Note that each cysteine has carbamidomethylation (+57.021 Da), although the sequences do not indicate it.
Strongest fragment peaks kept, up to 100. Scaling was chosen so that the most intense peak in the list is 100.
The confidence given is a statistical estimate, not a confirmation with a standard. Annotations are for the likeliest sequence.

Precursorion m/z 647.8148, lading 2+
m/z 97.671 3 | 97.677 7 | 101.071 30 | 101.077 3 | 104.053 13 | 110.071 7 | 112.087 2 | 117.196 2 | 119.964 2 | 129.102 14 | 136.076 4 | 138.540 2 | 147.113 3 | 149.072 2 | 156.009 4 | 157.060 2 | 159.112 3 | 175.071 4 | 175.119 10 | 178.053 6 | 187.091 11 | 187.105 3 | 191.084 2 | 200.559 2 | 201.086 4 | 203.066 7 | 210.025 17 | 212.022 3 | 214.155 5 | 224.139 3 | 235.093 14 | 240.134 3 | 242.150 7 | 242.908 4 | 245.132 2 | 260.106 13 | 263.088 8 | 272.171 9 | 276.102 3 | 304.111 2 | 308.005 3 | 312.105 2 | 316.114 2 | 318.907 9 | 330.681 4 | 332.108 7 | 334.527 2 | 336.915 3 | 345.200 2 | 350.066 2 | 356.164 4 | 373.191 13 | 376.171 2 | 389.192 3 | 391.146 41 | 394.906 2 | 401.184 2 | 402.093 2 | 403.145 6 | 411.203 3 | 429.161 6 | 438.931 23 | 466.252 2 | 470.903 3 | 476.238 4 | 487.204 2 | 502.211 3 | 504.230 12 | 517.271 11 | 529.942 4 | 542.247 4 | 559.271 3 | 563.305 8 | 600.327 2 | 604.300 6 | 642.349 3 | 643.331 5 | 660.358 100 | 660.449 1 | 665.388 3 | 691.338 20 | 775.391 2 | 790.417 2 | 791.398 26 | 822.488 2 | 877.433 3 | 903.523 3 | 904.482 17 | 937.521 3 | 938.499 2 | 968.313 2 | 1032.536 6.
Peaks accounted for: 175.119 = y1 +R, 272.171 = y2 +P, 466.252 = y4 +GH, 563.305 = y5 +P, 660.358 = y6 +P, 330.681 = y6(2+), 791.398 = y7 +M, 904.482 = y8 +L, 1032.536 = y9 +Q, 263.088 = b2 +MM, 391.146 = b3 +Q, 504.230 = b4 +L, 643.331 = y6-17, 487.204 = b4-17, 235.093 = a2, 476.238 = a4, 214.155 = int(QL-28), 242.150 = int(QL), 245.132 = int(LM), 260.106 = int(MQ), 373.191 = int(MQL), 389.192 = int(PPGH), 101.071 = immonium Q, 104.053 = immonium M, 110.071 = immonium H, 112.087 = immonium R-17
Sequences that fit:
  MMQLMPPGHPR - 99%
PTMs: none; Molecular formula: C55H91N17O13S3; Theoretical neutral mass: 1293.6144 Da; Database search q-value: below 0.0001; Protein: Small ribosomal subunit protein mS29 (LtaPh_1200400, A0A640KGW8); Location: 99-109

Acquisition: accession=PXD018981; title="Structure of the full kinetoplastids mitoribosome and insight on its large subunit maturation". Organisms in this study: Leishmania tarentolae and Trypanosoma cruzi cruzi. Digestion protease: trypsin. These are HCD spectra acquired on Q Exactive.